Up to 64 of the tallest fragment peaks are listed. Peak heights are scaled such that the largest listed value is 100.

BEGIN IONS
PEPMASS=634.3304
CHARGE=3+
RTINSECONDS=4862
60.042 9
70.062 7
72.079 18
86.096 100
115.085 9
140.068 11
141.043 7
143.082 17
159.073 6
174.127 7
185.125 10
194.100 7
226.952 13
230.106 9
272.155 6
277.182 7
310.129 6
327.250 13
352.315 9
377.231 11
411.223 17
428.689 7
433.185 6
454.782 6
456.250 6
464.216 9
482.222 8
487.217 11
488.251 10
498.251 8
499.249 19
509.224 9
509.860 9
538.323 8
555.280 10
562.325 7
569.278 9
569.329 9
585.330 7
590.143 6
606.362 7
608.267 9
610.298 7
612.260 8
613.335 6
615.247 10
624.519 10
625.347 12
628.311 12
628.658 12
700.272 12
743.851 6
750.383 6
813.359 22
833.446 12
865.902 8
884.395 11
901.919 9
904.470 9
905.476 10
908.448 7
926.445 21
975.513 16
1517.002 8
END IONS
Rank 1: IPAESAEDLAASLPM(ox)EIK (prob. 90%)
Modifications: oxidation on M15 | Chemical formula: C82H137N19O30S | Calculated mass: 1899.9499 Da | Explained intensity: 36% | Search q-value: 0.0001 | Stretches of unproven order: I1-E4, A6-D8, S12-K18
What each peak is: 70.06: imm(P), 86.10: imm(L/I), 411.22: b_4, 487.22: int(LPM(ox)E), 498.25: b_5, 569.33: y_5-CH4SO, 628.31: p-H2O+++, 813.36: b_8, 833.45: y_7, 904.47: y_8, 905.48: y_8 isotope, 926.45: b_9, 975.51: y_9

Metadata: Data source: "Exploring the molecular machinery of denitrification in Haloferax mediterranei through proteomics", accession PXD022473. The origin of the sample is Haloferax mediterranei ATCC 33500. Sample details: strain: R-4 (ATCC 33500); material: membrane fraction (detergent micelles); genotype: wild type; treatment: anaerobic with 50 mM nitrate (denitrifying); time: 6 days anaerobic incubation; medium: 20% salt water with 0.5% yeast extract; extract: Triton X-100 solubilised membrane proteins; method: reversed-phase peptide LC, positive ESI QTOF, Auto MS/MS. Protein digestion was performed with trypsin. Fragmentation by CID.